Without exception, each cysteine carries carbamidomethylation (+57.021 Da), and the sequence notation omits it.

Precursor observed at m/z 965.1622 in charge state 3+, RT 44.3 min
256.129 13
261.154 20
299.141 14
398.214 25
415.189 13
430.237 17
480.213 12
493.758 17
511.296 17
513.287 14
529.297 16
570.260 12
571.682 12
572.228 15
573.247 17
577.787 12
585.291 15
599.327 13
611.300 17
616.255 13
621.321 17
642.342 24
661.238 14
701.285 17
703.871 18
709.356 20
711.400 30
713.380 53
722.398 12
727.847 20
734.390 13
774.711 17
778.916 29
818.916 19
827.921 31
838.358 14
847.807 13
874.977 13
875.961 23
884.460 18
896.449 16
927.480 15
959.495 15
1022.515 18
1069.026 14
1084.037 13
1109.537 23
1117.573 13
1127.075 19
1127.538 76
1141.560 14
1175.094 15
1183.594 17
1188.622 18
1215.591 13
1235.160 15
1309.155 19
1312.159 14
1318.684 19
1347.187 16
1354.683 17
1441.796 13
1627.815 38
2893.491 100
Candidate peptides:
1. LGSTAVSITHDLASAQTIGDEIAMLHGGK [90%]
Modified residues: none
Elemental formula: C123H205N35O43S
Precursor mass error: -0.1 ppm
Backbone bonds with an ion: 10 of 28
Source protein: Organic solvent resistance transport system ATP-binding protein (CCNA_03810, A0A0H3CG33)
Location: 194-222
Organism: Caulobacter vibrioides
Order not shown by the fragments: L1-S3, T4-A5, S7-A13, S14-I18, G19-I22, G27-K29
Assigned peaks: y(3) = 261.15 | y(4) = 398.21 | b(5) = 430.24 | y(5) = 511.30 | b(6) = 529.30 | y(6) = 642.34 | b(15)-H2O++ = 703.87 | b(8)-H2O = 711.40 | y(7) = 713.38 | b(17)-NH3++ = 818.92 | b(18)-H2O++ = 874.98 | precursor-NH3+++ = 959.50 | y(11)-H2O = 1109.54 | b(23)-H2O++ = 1117.57 | y(11) = 1127.54 | b(24)-NH3++ = 1183.59 | y(26)++ = 1318.68 | y(16) = 1627.82 | precursor = 2893.49

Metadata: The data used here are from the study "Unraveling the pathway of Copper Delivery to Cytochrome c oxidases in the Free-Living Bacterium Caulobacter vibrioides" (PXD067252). Sample from Caulobacter vibrioides NA1000. Experimental condition: strain: NA1000; material: whole cells. Peptides were produced with trypsin as the protease. Mass spectrometer: timsTOF Pro.